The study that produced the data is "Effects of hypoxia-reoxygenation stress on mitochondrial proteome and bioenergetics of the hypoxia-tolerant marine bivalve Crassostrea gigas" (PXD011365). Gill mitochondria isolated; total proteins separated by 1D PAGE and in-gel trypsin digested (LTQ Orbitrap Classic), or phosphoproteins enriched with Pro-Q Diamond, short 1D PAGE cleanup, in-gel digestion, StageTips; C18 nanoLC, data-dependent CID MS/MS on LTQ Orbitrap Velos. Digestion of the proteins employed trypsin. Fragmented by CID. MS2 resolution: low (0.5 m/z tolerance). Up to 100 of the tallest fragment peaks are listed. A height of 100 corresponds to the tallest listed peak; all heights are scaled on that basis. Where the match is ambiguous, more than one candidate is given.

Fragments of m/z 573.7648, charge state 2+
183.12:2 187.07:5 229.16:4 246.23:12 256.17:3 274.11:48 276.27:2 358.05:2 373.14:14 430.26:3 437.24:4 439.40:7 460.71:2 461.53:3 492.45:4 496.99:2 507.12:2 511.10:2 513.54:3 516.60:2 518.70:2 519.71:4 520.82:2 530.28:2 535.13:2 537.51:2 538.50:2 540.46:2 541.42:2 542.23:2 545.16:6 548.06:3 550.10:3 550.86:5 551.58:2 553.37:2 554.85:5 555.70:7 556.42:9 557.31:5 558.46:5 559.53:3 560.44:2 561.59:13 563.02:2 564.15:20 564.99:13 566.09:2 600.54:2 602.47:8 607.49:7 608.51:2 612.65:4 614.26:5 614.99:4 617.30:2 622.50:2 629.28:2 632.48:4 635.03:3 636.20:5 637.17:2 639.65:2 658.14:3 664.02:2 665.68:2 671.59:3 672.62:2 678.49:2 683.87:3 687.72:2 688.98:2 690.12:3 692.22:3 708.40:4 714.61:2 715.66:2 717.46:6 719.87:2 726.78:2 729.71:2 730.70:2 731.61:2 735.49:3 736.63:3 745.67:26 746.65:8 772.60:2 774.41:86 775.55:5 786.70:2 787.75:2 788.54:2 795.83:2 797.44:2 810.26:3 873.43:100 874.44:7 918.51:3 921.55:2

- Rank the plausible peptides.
  SWVGDYYTR
Conf.: firm

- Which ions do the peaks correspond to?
  a2 246.23
b2-H2O 256.17
b2 274.11
b3 373.14
b4 430.26
y3 439.40
b5 545.16
y4 602.47
b6 708.40
y5 717.46
y6 774.41
y6 13C 775.55
y7 873.43
y7 13C 874.44

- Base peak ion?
  Peak m/z 873.43 -> y7: the last 7 residues (VGDYYTR), charge 1+.

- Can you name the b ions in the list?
  b2, b3, b4, b5 and b6.

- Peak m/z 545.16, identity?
  m/z 545.16 is due to b5, that is, the first 5 residues (SWVGD), charge 1+.

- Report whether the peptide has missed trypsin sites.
  No.